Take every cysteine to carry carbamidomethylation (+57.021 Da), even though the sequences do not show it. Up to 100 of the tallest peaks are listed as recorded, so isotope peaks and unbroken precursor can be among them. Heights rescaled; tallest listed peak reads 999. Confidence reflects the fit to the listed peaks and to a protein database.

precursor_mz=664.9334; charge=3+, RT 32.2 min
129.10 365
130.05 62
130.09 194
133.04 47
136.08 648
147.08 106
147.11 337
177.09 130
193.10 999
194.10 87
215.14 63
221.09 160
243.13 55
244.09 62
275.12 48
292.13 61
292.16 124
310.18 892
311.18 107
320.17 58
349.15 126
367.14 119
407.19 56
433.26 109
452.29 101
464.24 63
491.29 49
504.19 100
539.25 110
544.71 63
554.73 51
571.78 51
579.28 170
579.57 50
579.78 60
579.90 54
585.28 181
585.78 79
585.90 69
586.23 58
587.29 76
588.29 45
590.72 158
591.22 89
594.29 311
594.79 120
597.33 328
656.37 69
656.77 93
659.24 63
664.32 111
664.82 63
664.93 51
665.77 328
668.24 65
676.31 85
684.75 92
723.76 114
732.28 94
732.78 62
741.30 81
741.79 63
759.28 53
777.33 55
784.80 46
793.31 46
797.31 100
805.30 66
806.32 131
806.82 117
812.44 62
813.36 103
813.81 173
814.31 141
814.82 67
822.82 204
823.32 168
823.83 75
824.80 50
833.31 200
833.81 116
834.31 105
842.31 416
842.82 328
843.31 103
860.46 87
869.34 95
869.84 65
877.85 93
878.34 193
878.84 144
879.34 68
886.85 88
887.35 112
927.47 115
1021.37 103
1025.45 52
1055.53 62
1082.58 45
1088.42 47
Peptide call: GYQYILECDHHGGDYK with a calcium ion in place of two protons (+37.947 Da); the site is not settled
Match confidence: high
Other contenders: n/a
Protein match: Beta-crystallin A3 (CRYBA1, P11843)
Residues: 178-193
Organism: Bos taurus
Measured neutral mass: 1991.778 Da
Peak annotations: 129.10 is y1-18 | 130.09 is y1-17 | 133.04 is imm C(cam) | 136.08 is imm Y | 147.08 is y2-17(2+) | 147.11 is y1 | 193.10 is a2 | 194.10 is a2 isotope | 221.09 is b2 | 275.12 is int. HH | 292.13 is int. YQ | 292.16 is y2-18 | 310.18 is y2 | 311.18 is y2 isotope | 349.15 is b3 | 367.14 is int. HGGD | 407.19 is y7(2+) | 539.25 is y5 | 544.71 is y9(2+) | 659.24 is b10(2+) | 664.93 is precursor(3+) | 676.31 is y6 | 684.75 is y11(2+) | 732.28 is y12-18(2+) | 732.78 is y12-18(2+) isotope | 741.30 is y12(2+) | 784.80 is b13(2+) | 813.36 is y7 | 813.81 is y13-18(2+) | 822.82 is y13(2+) | 823.32 is y13(2+) isotope | 823.83 is y13(2+) 2nd isotope | 833.31 is b14-18(2+) | 842.31 is b14(2+) | 842.82 is b14(2+) isotope | 843.31 is b14(2+) 2nd isotope | 877.85 is y14-18(2+) | 878.34 is y14-17(2+) | 878.84 is y14-17(2+) isotope | 879.34 is y14-17(2+) 2nd isotope | 886.85 is y14(2+) | 887.35 is b7-18 | 1088.42 is y9

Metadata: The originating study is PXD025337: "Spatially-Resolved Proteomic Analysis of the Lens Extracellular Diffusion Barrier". The sample originates from Bos taurus. Peptides were produced with trypsin as the protease. Acquisition details: instrument Q Exactive Plus, fragmentation HCD.